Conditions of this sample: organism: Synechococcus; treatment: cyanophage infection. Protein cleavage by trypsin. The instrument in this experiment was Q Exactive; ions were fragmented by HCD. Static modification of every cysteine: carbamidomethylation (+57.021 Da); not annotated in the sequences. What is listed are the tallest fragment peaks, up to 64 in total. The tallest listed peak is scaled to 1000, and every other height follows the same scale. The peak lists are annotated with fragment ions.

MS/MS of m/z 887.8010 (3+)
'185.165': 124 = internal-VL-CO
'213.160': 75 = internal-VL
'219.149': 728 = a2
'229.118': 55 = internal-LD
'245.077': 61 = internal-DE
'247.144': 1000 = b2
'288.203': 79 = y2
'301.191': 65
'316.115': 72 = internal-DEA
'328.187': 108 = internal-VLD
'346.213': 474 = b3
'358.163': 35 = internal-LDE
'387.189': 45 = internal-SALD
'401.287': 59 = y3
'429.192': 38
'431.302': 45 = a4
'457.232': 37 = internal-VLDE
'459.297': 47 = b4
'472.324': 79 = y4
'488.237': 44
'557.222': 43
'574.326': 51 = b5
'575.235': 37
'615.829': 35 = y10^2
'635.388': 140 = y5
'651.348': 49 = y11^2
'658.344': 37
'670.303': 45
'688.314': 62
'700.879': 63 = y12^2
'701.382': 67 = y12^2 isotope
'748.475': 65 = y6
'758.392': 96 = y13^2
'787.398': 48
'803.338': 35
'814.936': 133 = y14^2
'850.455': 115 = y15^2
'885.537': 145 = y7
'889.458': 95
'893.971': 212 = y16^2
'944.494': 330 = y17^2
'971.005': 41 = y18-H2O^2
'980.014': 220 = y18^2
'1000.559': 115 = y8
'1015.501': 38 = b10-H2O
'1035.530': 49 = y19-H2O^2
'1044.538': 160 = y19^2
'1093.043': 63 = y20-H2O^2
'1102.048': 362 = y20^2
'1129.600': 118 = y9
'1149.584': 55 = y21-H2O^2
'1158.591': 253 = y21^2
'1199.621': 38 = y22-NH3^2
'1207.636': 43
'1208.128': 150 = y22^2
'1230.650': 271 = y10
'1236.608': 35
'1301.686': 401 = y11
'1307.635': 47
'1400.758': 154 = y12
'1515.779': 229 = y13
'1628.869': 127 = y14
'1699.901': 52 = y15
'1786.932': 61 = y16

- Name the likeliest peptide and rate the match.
  FVVLDEATSALDVATEDHLYALLR
Confidence: secure, 99%

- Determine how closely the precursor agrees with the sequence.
  The theoretical m/z is 887.7972, which gives an error of +4.3 ppm.

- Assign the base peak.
  m/z 247.144 is assigned as b2, that is, the first 2 residues (FV), charge 1+.